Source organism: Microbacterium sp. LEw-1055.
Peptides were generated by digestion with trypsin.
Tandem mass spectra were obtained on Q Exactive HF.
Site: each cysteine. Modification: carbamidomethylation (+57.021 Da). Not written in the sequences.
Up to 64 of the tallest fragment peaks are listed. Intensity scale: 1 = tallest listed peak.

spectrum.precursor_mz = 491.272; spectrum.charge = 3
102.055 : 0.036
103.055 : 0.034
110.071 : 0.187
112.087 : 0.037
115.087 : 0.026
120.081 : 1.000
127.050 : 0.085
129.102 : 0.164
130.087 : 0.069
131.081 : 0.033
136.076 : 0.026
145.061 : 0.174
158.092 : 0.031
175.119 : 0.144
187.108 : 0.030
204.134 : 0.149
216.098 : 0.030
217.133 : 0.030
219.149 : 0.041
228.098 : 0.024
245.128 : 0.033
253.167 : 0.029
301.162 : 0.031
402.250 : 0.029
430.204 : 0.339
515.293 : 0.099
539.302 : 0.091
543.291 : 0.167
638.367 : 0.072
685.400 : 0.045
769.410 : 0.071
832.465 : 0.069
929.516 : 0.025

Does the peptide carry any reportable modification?
None to report.

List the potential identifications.
RSGELPFLRPDGK (near certain, 99%)

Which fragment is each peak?
204.13 y2, 685.40 y6, 832.47 y7, 929.52 y8, 301.16 b3, 430.20 b4, 543.29 b5, 129.10 y1-H2O, 130.09 y1-NH3, 187.11 y2-NH3, 515.29 a5, 127.05 int(SG-H2O), 145.06 int(SG), 217.13 int(PF-CO), 245.13 int(PF), 102.06 immonium E, 112.09 immonium R-NH3, 120.08 immonium F